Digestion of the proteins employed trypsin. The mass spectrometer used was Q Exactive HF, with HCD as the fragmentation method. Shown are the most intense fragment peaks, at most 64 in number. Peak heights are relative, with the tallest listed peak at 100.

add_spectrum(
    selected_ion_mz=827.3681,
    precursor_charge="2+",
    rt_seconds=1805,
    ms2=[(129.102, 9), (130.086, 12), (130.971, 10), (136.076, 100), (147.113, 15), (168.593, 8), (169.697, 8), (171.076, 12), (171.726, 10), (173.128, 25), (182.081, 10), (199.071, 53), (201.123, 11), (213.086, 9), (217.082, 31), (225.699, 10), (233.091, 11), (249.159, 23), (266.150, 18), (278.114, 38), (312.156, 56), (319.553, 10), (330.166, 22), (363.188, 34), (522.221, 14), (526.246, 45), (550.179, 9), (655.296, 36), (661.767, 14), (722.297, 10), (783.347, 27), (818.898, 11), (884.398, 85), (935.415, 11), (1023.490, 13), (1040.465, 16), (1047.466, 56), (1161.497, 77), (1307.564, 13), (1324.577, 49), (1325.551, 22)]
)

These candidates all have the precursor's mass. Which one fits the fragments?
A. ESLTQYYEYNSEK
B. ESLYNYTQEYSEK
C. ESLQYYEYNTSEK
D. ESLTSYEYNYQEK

(B)

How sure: 99%
Matched peaks:
147.113  y1
363.188  y3
526.246  y4
655.296  y5
783.347  y6
884.398  y7
1047.466  y8
1161.497  y9
1324.577  y10
217.082  b2
330.166  b3
129.102  y1-H2O
130.086  y1-NH3
1307.564  y10-NH3
199.071  b2-H2O
312.156  b3-H2O
173.128  internal-SL-CO
201.123  internal-SL
278.114  internal-YN
522.221  internal-YTQE
136.076  imm Y